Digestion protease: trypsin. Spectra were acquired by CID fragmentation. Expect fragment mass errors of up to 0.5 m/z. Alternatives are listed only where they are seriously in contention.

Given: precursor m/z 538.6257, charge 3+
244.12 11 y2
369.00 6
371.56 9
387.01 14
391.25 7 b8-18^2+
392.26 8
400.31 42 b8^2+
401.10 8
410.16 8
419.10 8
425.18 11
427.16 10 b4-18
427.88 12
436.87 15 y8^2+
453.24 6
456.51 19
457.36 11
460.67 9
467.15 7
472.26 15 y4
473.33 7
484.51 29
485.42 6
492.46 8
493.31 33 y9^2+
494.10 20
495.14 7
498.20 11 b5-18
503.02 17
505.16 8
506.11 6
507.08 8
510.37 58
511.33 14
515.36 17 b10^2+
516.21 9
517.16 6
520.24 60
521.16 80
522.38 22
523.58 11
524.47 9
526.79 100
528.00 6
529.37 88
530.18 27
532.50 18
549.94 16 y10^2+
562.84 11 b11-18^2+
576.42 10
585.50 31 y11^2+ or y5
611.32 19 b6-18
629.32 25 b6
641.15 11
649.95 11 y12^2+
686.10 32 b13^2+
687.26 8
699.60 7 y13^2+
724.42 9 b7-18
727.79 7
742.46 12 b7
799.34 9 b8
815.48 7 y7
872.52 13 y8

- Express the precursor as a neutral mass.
  1612.855 Da, i.e. (m/z − 1.00728) × 3.

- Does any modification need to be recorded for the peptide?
  Negative.

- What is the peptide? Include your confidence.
  ESVEAILGETLDLPK
Confidence: 0.99